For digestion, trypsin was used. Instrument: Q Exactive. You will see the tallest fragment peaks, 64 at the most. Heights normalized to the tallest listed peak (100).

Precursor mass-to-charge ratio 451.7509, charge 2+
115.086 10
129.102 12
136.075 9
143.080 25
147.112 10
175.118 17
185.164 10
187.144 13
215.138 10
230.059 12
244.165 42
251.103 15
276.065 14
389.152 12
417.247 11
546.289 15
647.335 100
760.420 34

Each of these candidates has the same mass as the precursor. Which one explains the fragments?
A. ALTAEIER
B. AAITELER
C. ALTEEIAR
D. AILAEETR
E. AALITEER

B; AAITELER. How many b and y ions does each candidate match? 3 for A, 6 for B, 1 for C, 1 for D and 4 for E.

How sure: 99%
Fragment ions:
y1	175.118
y3	417.247
y4	546.289
y5	647.335
y6	760.420
b2	143.080
a2	115.086
internal IT-28	187.144
internal IT	215.138